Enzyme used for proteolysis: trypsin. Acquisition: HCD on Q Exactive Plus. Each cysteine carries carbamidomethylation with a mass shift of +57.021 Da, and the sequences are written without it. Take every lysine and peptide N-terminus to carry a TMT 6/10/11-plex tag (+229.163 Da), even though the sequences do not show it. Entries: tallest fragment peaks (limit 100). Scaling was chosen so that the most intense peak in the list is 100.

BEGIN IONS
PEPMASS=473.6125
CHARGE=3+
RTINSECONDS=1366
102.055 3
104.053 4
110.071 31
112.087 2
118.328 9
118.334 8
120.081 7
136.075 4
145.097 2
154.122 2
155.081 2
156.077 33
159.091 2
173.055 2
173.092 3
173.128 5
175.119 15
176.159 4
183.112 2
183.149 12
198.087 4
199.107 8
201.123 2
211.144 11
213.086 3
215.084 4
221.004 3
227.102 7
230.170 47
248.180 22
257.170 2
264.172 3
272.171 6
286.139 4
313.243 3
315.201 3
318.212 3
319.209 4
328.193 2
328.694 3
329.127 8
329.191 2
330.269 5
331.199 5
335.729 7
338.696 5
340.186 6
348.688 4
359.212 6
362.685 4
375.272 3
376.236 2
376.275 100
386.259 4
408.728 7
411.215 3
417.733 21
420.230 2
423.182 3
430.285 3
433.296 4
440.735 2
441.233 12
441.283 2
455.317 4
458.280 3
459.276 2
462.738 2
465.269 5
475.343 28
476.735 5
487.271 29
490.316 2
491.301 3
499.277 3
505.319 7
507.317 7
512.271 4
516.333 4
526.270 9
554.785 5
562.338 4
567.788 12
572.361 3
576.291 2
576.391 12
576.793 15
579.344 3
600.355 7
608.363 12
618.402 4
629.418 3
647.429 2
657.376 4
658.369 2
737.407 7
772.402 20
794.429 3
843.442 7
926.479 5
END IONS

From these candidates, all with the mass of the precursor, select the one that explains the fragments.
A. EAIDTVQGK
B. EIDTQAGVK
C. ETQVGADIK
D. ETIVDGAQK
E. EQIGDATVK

EQIGDATVK, candidate E. Looking at matched b and y ions, we get 4 for A, 3 for B, 2 for C, 2 for D and 10 for E.

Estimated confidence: very strong, 99%
Assignments:
imm E	102.055
intact tag	230.170
internal IGD	286.139
b1	359.212
y1	376.275
a2	459.276
y2	475.343
b2	487.271
a3	572.361
y3	576.391
b3	600.355
y4-H2O	629.418
y4	647.429
b4	657.376
b5	772.402
b6	843.442
b7-H2O	926.479